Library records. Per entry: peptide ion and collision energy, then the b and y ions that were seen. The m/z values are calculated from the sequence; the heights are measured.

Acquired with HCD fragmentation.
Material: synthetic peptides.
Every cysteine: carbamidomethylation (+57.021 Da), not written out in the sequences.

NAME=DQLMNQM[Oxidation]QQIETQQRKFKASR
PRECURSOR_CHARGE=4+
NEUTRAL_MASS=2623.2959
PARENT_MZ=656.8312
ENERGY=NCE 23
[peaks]
947.9995 [3] "y15^2" / 874.4818 [5] "y14^2" / 810.4525 [3] "y13^2" / 794.4107 [100] "y19^3" / 756.7161 [96] "y18^3" / 746.4232 [10] "y12^2" / 713.0359 [73] "y17^3" / 689.8811 [8] "y11^2" / 675.0215 [14] "y16^3" / 632.3354 [14] "y15^3" /
625.3598 [4] "y10^2" / 488.2173 [4] "b4" / 357.1768 [33] "b3" / 244.0928 [78] "b2" / 175.1190 [4] "y1"

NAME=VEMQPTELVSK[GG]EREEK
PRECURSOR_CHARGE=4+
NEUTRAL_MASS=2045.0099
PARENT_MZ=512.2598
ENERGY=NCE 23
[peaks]
928.4445 [4] "b8" / 843.9365 [2] "y13^2" / 815.3604 [13] "b7" / 779.9072 [37] "y12^2" / 731.3808 [12] "y11^2" / 690.3417 [1] "y5" / 686.3178 [4] "b6" / 680.8570 [100] "y10^2" / 616.3357 [68] "y9^2" / 606.6403 [11] "y14^3" /
585.2701 [5] "b5" / 562.9601 [2] "y13^3" / 561.2991 [1] "y4" / 559.7936 [56] "y8^2" / 520.2739 [21] "y12^3" / 510.2594 [35] "y7^2" / 488.2173 [20] "b4" / 466.7434 [3] "y6^2" / 373.5315 [3] "y8^3" / 360.1588 [4] "b3" /
276.1554 [3] "y2" / 229.1183 [26] "b2" / 147.1128 [2] "y1"

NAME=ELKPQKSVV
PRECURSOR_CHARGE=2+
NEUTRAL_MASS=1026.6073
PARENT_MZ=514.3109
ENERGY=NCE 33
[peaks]
910.5356 [5] "b8" / 811.4672 [5] "b7" / 785.4880 [26] "y7" / 724.4352 [7] "b6" / 657.3930 [100] "y6" / 596.3402 [5] "b5" / 560.3402 [4] "y5" / 455.7715 [10] "b8^2" / 432.2816 [25] "y4" / 406.2372 [5] "b7^2" /
393.2476 [28] "y7^2" / 371.2289 [3] "b3" / 329.2001 [6] "y6^2" / 243.1339 [8] "b2" / 217.1547 [19] "y2" / 118.0863 [10] "y1"

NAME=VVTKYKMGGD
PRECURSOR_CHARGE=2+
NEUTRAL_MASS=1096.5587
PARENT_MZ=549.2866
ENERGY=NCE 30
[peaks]
998.4976 [9] "y9" / 899.4291 [100] "y8" / 798.3815 [25] "y7" / 670.2865 [58] "y6" / 591.3501 [3] "b5" / 507.2231 [18] "y5" / 499.7524 [33] "y9^2" / 454.2571 [3] "b8^2" / 450.2182 [81] "y8^2" / 399.6944 [11] "y7^2" /
379.1282 [7] "y4" / 300.1918 [7] "b3" / 248.0877 [5] "y3" / 199.1441 [47] "b2" / 191.0663 [4] "y2" / 134.0448 [6] "y1"